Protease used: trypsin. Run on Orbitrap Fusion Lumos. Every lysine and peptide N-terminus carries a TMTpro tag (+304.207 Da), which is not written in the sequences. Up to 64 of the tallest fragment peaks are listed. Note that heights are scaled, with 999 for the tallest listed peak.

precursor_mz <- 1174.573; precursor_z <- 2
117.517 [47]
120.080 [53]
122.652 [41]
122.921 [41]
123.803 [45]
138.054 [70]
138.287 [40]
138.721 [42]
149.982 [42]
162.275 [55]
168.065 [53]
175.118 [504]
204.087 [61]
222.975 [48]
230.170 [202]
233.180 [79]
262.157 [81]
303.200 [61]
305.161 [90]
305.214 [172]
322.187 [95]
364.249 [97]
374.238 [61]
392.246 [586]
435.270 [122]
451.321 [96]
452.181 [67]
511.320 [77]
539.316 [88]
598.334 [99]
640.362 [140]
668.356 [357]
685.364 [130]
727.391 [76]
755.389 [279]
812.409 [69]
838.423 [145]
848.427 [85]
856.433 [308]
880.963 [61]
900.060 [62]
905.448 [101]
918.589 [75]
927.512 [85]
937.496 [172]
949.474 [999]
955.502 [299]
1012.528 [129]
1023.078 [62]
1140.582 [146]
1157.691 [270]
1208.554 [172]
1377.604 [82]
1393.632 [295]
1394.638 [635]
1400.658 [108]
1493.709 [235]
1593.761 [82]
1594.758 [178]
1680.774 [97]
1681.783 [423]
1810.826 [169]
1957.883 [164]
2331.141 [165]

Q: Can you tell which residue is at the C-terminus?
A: Arginine (R)

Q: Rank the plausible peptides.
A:
* SFESTVGQGSDTYSYIFR - confident, 99%

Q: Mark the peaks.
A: 949.474 [y7], 392.246 [b1], 175.118 [y1], 668.356 [b3], 856.433 [b5], 955.502 [b6], 1393.632 [y12], 755.389 [b4], 305.214 [intact tag], 937.496 [b6-18], 1208.554 [y10], 1140.582 [b8], 838.423 [b5-18], 640.362 [a3], 685.364 [y5], 1012.528 [b7], 435.270 [y3], 598.334 [y4], 1680.774 [y15], 364.249 [a1], 322.187 [y2], 305.161 [y2-17], 539.316 [b2], 927.512 [a6], 848.427 [y6], 1593.761 [y14], 511.320 [a2], 727.391 [a4], 120.080 [imm F]